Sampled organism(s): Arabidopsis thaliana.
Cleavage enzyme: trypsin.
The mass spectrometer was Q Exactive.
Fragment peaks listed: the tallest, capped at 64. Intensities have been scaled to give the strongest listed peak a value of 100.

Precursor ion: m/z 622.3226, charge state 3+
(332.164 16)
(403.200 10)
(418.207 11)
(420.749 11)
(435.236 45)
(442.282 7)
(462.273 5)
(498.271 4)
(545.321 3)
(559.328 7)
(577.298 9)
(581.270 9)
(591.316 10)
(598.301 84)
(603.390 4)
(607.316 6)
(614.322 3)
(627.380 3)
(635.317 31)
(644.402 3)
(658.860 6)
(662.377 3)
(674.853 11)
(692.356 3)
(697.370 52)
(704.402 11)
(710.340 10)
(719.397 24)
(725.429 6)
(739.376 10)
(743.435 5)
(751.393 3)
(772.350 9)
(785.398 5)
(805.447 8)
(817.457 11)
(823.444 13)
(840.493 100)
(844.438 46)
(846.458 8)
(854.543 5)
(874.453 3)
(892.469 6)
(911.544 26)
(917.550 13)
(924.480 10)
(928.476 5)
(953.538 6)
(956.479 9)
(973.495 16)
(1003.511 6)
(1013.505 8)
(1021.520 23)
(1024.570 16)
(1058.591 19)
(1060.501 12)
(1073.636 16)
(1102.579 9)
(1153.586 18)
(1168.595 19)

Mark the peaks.
435.236 → y(3)
598.301 → y(4)
697.370 → y(5)
844.438 → y(6)
462.273 → b(4)
591.316 → b(5)
704.402 → b(6)
805.447 → b(7)
1021.520 → b(9)
1168.595 → b(10)
418.207 → y(3)-NH3
581.270 → y(4)-NH3
332.164 → b(3)-NH3
1003.511 → b(9)-H2O

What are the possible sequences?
{"GKYIELTSEFVYPYR": "secure, 99%"}

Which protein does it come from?
Pyrophosphate--fructose 6-phosphate 1-phosphotransferase subunit beta 2 (PFP-BETA2, F4JGR5), residues 145 to 159; number of other genes with the same peptide: 2.

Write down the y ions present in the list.
y3, y4, y5 and y6.

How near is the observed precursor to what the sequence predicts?
The expected m/z is 622.3208, making the error +2.8 ppm.